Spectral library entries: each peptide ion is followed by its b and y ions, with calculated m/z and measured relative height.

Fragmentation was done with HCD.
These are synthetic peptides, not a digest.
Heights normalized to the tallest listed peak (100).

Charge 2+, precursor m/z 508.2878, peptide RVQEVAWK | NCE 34
147.113	100	y1
333.192	34	y2
513.278	24	b4
612.346	31	b5
683.383	87	b6
869.463	42	b7

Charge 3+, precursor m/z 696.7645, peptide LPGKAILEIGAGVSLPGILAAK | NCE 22
211.144	27	b2
335.218	16	y7^2
468.300	9	b9^2
496.811	7	b10^2
532.329	30	b11^2
560.840	33	b12^2
610.374	62	b13^2
633.893	7	y14^2
653.890	49	b14^2
669.429	99	y7
710.432	28	b15^2
782.513	24	y8
822.508	14	b8
869.545	100	y9
935.592	10	b9
968.614	9	y10
1025.635	27	y11
1120.672	8	b12

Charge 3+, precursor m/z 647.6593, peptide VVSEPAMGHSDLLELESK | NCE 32
147.113	21	y1
199.144	45	b2
234.145	37	y2
286.176	7	b3
363.187	9	y3
476.271	13	y4
585.804	5	y10^2
605.314	11	y5
679.835	16	y12^2
715.353	10	y13^2
763.880	100	y14^2
828.401	4	y15^2
871.917	44	y16^2
921.451	8	y17^2
946.509	4	y8
1033.541	16	y9
1170.600	7	y10
1227.622	16	y11
1358.662	5	y12
1429.699	5	y13

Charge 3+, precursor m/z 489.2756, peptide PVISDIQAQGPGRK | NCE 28
147.113	2	y1
197.128	32	b2
229.148	2	y4^2
257.658	4	y5^2
303.214	1	y2
310.213	5	b3
321.688	3	y6^2
357.206	4	y7^2
360.235	1	y3
397.245	1	b4
421.236	4	y8^2
457.288	9	y4
477.778	13	y9^2
512.271	21	b5
514.310	29	y5
535.291	7	y10^2
578.807	36	y11^2
625.356	11	b6
635.349	100	y12^2
642.368	17	y6
660.357	1	b13^2
684.883	24	y13^2
713.405	17	y7
753.414	5	b7
824.451	3	b8
841.464	6	y8
954.548	1	y9
1069.575	1	y10
1156.607	2	y11
1269.691	1	y12